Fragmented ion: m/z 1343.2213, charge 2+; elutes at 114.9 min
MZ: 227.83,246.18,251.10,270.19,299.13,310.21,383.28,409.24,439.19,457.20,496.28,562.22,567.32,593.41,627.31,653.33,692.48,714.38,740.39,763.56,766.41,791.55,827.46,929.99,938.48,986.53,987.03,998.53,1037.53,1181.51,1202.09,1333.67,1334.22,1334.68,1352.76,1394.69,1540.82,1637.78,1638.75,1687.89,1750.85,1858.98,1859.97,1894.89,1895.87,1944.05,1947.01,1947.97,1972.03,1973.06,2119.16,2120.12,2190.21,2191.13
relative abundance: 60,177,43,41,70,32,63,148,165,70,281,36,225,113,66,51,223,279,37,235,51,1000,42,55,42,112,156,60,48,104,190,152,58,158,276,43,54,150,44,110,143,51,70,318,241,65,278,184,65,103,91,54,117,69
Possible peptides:
- LRLPIVVPGYEDSTFGNIFASYVK [99%]
Elemental formula: C127H193N29O35 | Error: +2.5 ppm | Bond coverage: 14 of 23 | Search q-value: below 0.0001 | Source protein: Deoxyhypusine synthase family protein (MXAN_1678, Q1DBP3) | Position in protein: 180-203 | Observed mass: 2684.428 Da
Fragment annotation: {"b7": 791.55, "y17": 1894.89, "y4": 496.28, "y6": 714.38, "b12": 1352.76, "a7": 763.56, "y5": 567.32, "b6": 692.48, "y2": 246.18, "precursor-NH3 2+": 1334.68, "b18 2+ iso1": 987.03, "y12": 1333.67, "y3": 409.24, "b5": 593.41, "b18 2+": 986.53, "b15": 1687.89, "b19": 2119.16, "b17 iso1": 1859.97, "b18": 1972.03, "b3": 383.28, "y9": 998.53, "precursor-H2O 2+": 1334.22, "b17 2+": 929.99, "b14": 1540.82, "b17": 1858.98, "int(SY)": 251.10, "y7": 827.46, "b2": 270.19, "int(PGYED)": 562.22}

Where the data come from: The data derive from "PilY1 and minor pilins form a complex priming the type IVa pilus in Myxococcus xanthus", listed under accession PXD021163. Sample organism: Myxococcus xanthus DK 1622. The sample: strain: DK1622 derivative. Digestion protease: trypsin. Instrument | Q Exactive.